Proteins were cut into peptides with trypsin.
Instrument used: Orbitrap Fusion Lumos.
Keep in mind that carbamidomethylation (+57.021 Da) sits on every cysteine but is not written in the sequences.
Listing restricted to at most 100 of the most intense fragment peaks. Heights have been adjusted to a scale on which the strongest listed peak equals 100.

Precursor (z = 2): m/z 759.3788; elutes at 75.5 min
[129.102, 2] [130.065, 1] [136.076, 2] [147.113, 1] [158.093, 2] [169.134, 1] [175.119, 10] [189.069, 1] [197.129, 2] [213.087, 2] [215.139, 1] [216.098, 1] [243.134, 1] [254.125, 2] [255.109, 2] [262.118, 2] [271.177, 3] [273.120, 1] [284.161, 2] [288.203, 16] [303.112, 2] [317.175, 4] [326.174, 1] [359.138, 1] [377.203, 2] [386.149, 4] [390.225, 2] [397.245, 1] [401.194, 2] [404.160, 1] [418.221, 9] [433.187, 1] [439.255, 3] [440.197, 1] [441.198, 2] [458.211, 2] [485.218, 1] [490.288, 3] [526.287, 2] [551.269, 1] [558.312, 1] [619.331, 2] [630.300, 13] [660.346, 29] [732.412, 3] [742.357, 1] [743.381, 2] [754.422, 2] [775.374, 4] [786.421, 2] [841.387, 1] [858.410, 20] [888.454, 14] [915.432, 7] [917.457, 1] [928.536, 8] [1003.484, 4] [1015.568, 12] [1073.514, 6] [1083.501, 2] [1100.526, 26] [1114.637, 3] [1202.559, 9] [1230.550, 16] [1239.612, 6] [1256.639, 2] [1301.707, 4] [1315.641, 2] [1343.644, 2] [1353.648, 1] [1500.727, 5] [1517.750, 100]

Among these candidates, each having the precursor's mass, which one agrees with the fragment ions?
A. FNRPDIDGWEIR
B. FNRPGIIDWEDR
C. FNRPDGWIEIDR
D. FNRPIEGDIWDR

Answer: A, FNRPDIDGWEIR.

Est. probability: 0.99
Marked peaks:
175.119	y1
288.203	y2
660.346	y5
775.374	y6
888.454	y7
1003.484	y8
1100.526	y9
1256.639	y10
262.118	b2
418.221	b3
630.300	b5
743.381	b6
858.410	b7
915.432	b8
1230.550	b10
1343.644	b11
158.093	y1-NH3
271.177	y2-NH3
1239.612	y10-NH3
1353.648	y11-NH3
401.194	b3-NH3
841.387	b7-NH3
1083.501	b9-H2O
390.225	a3
1202.559	a10
1315.641	a11
1517.750	precursor
213.087	int PD
215.139	int EI-CO
243.134	int EI
441.198	int PDID